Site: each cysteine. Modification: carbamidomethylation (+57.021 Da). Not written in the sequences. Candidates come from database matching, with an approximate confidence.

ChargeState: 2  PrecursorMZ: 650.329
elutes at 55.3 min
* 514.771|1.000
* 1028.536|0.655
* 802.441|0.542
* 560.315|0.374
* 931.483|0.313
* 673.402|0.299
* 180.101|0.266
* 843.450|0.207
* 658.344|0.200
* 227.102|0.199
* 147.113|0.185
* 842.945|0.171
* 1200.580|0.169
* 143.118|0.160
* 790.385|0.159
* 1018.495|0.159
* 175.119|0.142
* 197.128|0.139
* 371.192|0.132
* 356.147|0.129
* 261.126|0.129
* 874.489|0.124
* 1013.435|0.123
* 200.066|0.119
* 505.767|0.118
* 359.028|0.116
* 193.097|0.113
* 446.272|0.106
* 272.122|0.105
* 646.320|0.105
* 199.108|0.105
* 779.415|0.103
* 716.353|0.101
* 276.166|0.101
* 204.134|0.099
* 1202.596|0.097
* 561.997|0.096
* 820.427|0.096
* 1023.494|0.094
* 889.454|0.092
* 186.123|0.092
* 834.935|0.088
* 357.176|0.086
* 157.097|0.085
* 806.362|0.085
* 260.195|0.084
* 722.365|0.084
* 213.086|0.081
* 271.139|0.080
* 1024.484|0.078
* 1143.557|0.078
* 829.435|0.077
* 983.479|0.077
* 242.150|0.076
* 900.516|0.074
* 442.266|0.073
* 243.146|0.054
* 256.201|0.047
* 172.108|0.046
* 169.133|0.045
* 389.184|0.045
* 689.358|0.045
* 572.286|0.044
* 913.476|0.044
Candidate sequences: {"VGDPQ[Deamidated]ELNGITR": 0.99}
Modified residues: deamidation on Q5
Theoretical neutral mass: 1298.6466 Da
Explained intensity: 52%
Species: Homo sapiens
Order not fixed by the main ion series: G9-I10
Peak labels: y1 at 175.119, y2 at 276.166, y4 at 446.272, y5 at 560.315, y6 at 673.402, y7 at 802.441, y8 at 931.483, y9 at 1028.536, y9 2+ at 514.771, y10 at 1143.557, y10 2+ at 572.286, y11 at 1200.580, b2 at 157.097, b3 at 272.122, b10 at 1024.484, y8-H2O at 913.476, y9-H2O 2+ at 505.767, internal-PQ[Deamidated]-CO at 199.108, internal-DP at 213.086, internal-PQ[Deamidated] at 227.102, internal-PQ[Deamidated]E at 356.147, internal-ELN at 357.176

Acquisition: The origin of the sample is Homo sapiens. Sample details: strain: NB4; material: cells; medium: RPMI-1640; method: label-free nanoLC-MS/MS, Q Exactive, Top10 HCD. Protease for the digest: trypsin. Peptide fragmentation: HCD.